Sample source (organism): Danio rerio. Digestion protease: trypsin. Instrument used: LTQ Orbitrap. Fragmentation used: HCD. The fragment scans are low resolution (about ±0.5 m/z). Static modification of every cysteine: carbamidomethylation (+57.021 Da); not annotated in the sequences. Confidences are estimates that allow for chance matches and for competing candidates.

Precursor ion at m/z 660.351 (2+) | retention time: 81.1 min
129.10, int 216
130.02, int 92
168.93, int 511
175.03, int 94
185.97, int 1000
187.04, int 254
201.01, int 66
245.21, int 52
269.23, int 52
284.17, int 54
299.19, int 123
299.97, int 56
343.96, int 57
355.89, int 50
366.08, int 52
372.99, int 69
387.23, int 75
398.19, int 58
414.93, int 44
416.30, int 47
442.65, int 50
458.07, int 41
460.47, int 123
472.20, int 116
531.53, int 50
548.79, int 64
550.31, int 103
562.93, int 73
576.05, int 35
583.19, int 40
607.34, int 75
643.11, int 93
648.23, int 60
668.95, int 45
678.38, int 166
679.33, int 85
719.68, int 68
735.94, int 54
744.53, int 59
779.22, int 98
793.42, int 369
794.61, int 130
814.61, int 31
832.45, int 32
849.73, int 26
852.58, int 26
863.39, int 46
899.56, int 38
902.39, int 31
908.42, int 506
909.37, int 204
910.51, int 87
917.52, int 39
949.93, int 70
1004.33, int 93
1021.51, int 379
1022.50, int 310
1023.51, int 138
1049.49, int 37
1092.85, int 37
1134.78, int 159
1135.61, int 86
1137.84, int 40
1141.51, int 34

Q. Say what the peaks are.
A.
y1	175.03
y4	460.47
y5	607.34
y6	678.38
y7	793.42
y8	908.42
y9	1021.51
y10	1134.78
b2	185.97
b3	299.19
b2-NH3	168.93
a8	832.45
y6 isotope	679.33
y7 isotope	794.61
y8 isotope	909.37
y9 isotope	1022.50
y10 isotope	1135.61

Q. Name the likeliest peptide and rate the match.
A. GQIIDDAFTLAR - 99%

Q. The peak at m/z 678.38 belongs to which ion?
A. m/z 678.38 = y6; the last 6 residues (AFTLAR), charge 1+.